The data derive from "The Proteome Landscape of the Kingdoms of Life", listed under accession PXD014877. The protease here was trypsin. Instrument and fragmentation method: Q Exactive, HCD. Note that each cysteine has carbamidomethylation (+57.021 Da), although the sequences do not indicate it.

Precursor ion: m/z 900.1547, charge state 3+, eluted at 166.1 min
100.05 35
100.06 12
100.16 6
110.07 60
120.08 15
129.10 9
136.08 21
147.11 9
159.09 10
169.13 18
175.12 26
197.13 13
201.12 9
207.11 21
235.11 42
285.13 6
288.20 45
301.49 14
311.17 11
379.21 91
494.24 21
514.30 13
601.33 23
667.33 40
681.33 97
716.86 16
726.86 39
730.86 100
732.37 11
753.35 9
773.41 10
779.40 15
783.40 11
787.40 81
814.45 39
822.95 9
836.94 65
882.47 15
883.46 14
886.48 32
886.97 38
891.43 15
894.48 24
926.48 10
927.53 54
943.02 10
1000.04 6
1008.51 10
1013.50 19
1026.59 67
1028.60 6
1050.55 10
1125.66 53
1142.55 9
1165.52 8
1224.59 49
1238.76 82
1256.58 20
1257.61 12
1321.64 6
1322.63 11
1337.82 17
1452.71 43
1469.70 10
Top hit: RPPAESDLAATDHVLVVINVSPLER, 0.98
Modifications: none
Mass error: -1.0 ppm
Matched intensity: 55%
Source protein: GDP-D-glucose phosphorylase 1 (A0A8V0WZD0)
Order not shown by the fragments: R1-D7, L8-A10, T11-D12, P22-E24
Annotated peaks:
100.05 35 unknown
100.06 12 unknown
100.16 6 unknown
110.07 60 H immonium
120.08 15 unknown
129.10 9 unknown
136.08 21 unknown
147.11 9 unknown
159.09 10 unknown
169.13 18 unknown
175.12 26 y1
197.13 13 unknown
201.12 9 unknown
207.11 21 unknown
235.11 42 unknown
285.13 6 unknown
288.20 45 unknown
301.49 14 unknown
311.17 11 unknown
379.21 91 unknown
494.24 21 unknown
514.30 13 y4
601.33 23 y5
667.33 40 unknown
681.33 97 b13 2+
716.86 16 unknown
726.86 39 unknown
730.86 100 b14 2+
732.37 11 unknown
753.35 9 b7
773.41 10 unknown
779.40 15 unknown
783.40 11 unknown
787.40 81 b15 2+
814.45 39 y7
822.95 9 unknown
836.94 65 b16 2+
882.47 15 unknown
883.46 14 unknown
886.48 32 b17 2+
886.97 38 b17 2+ isotope
891.43 15 unknown
894.48 24 precursor-NH3 3+
926.48 10 unknown
927.53 54 y8
943.02 10 b18 2+
1000.04 6 b19 2+
1008.51 10 b10
1013.50 19 unknown
1026.59 67 y9
1028.60 6 unknown
1050.55 10 unknown
1125.66 53 y10
1142.55 9 unknown
1165.52 8 unknown
1224.59 49 b12
1238.76 82 y11
1256.58 20 unknown
1257.61 12 unknown
1321.64 6 unknown
1322.63 11 unknown
1337.82 17 y12
1452.71 43 unknown
1469.70 10 unknown